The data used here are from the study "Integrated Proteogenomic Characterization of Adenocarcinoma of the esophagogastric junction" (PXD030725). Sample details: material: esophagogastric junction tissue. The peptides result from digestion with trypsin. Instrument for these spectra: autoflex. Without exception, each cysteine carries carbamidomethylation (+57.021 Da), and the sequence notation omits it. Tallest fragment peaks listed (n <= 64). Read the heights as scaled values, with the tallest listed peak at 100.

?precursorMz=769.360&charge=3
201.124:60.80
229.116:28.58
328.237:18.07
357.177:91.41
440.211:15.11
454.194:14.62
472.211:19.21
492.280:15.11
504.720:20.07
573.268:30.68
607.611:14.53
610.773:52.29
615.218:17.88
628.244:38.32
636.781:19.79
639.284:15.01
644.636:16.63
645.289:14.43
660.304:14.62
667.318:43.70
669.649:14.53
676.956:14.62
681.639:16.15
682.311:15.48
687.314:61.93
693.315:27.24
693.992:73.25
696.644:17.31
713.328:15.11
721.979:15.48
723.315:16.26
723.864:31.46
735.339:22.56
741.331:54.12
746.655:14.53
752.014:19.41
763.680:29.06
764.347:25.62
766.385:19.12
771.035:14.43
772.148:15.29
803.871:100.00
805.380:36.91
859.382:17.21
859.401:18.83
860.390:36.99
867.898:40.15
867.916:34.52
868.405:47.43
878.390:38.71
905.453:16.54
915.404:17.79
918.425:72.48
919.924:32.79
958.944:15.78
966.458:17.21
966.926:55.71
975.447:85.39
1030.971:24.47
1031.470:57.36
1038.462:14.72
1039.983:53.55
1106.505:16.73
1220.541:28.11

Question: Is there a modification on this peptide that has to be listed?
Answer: Modifications to report: none.

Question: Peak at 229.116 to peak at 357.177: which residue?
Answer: It works out to 128.061, which fits glutamine (Q) (residue mass 128.059).

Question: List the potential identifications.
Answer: DIQNTQCLLNVEHLSAGCPH
Posterior probability: 99%
Next best: none close

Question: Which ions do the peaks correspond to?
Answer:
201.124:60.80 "a2"
229.116:28.58 "b2"
328.237:18.07 "unassigned"
357.177:91.41 "b3"
440.211:15.11 "unassigned"
454.194:14.62 "b4-NH3"
472.211:19.21 "int. QNTQ"
492.280:15.11 "unassigned"
504.720:20.07 "unassigned"
573.268:30.68 "unassigned"
607.611:14.53 "unassigned"
610.773:52.29 "y11 2+"
615.218:17.88 "unassigned"
628.244:38.32 "y6"
636.781:19.79 "unassigned"
639.284:15.01 "unassigned"
644.636:16.63 "unassigned"
645.289:14.43 "unassigned"
660.304:14.62 "unassigned"
667.318:43.70 "y12 2+"
669.649:14.53 "unassigned"
676.956:14.62 "unassigned"
681.639:16.15 "unassigned"
682.311:15.48 "b6-H2O"
687.314:61.93 "unassigned"
693.315:27.24 "y18 3+"
693.992:73.25 "unassigned"
696.644:17.31 "unassigned"
713.328:15.11 "unassigned"
721.979:15.48 "unassigned"
723.315:16.26 "y7-H2O"
723.864:31.46 "y13 2+"
735.339:22.56 "unassigned"
741.331:54.12 "y7"
746.655:14.53 "unassigned"
752.014:19.41 "unassigned"
763.680:29.06 "precursor-NH3 3+"
764.347:25.62 "unassigned"
766.385:19.12 "unassigned"
771.035:14.43 "unassigned"
772.148:15.29 "unassigned"
803.871:100.00 "y14 2+"
805.380:36.91 "unassigned"
859.382:17.21 "unassigned"
859.401:18.83 "y15-NH3 2+"
860.390:36.99 "y8-H2O"
867.898:40.15 "y15 2+"
867.916:34.52 "unassigned"
868.405:47.43 "y15 2+ isotope"
878.390:38.71 "y8"
905.453:16.54 "unassigned"
915.404:17.79 "unassigned"
918.425:72.48 "y16 2+"
919.924:32.79 "unassigned"
958.944:15.78 "unassigned"
966.458:17.21 "unassigned"
966.926:55.71 "y17-NH3 2+"
975.447:85.39 "y17 2+"
1030.971:24.47 "y18-NH3 2+"
1031.470:57.36 "y18-NH3 2+ isotope"
1038.462:14.72 "unassigned"
1039.983:53.55 "unassigned"
1106.505:16.73 "y10"
1220.541:28.11 "y11"